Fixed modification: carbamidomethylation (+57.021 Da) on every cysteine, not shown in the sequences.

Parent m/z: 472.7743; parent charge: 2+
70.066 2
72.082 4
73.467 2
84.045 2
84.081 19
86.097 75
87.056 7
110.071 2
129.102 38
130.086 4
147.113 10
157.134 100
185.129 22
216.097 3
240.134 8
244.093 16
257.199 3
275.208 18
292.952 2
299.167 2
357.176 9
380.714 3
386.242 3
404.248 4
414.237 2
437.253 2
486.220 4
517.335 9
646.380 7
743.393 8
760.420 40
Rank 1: AINELEKK [0.99]
Molecular formula: C41H73N11O14
Calculated mass: 943.5338 Da
Precursor mass error: +0.2 ppm
Explained intensity: 94%
Bond coverage: 7 of 7
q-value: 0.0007
Taxon: Dreissena polymorpha
Residues the ladder does not order: none
Ions assigned:
70.066 2 ?
72.082 4 ?
73.467 2 ?
84.045 2 Imm-E-H2O
84.081 19 Imm-K-NH3
86.097 75 Imm-L/I
87.056 7 Imm-N
110.071 2 ?
129.102 38 y1-H2O
130.086 4 y1-NH3
147.113 10 y1
157.134 100 a2
185.129 22 b2
216.097 3 int. NE-CO
240.134 8 ?
244.093 16 int. NE
257.199 3 y2-H2O
275.208 18 y2
292.952 2 ?
299.167 2 ?
357.176 9 int. INE
380.714 3 y6^2
386.242 3 y3-H2O
404.248 4 y3
414.237 2 ?
437.253 2 y7^2
486.220 4 int. NELE
517.335 9 y4
646.380 7 y5
743.393 8 y6-NH3
760.420 40 y6

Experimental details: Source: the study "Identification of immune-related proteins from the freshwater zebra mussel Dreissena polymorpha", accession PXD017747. The sample material stems from Dreissena polymorpha. Proteolysis: trypsin. Source instrument: Q Exactive HF.